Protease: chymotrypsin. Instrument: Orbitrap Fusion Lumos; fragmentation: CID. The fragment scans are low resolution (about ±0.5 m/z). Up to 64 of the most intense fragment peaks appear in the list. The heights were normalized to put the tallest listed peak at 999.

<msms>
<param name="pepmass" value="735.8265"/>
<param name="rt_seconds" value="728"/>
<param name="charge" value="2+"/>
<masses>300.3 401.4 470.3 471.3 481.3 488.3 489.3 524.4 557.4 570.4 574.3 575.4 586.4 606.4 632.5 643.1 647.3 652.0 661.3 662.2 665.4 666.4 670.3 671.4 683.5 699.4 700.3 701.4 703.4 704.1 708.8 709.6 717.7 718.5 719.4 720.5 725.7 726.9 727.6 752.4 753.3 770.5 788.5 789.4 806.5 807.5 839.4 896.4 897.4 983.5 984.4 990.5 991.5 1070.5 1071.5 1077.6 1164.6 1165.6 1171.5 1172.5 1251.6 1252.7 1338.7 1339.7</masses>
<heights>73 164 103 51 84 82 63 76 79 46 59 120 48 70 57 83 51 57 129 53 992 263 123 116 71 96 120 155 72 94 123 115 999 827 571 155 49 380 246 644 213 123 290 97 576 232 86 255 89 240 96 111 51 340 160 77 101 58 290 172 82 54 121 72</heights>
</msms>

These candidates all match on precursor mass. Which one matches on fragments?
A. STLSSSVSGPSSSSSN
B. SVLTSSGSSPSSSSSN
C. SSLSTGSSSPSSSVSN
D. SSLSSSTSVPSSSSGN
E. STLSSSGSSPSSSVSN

SVLTSSGSSPSSSSSN, choice B.

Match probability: 0.99
Ions assigned: 300.3: b3, 401.4: b4, 470.3: b5-H2O, 481.3: y5, 488.3: b5, 557.4: b6-H2O, 575.4: b6, 632.5: b7, 647.3: y7-H2O, 665.4: y7, 666.4: y7 iso1, 701.4: b8-H2O, 726.9: prec-H2O^2, 752.4: y8, 753.3: y8 iso1, 788.5: b9-H2O, 789.4: b9-H2O iso1, 806.5: b9, 807.5: b9 iso1, 839.4: y9, 896.4: y10, 897.4: y10 iso1, 983.5: y11, 984.4: y11 iso1, 990.5: b11, 991.5: b11 iso1, 1070.5: y12, 1071.5: y12 iso1, 1077.6: b12, 1164.6: b13, 1165.6: b13 iso1, 1171.5: y13, 1172.5: y13 iso1, 1251.6: b14, 1252.7: b14 iso1, 1338.7: b15, 1339.7: b15 iso1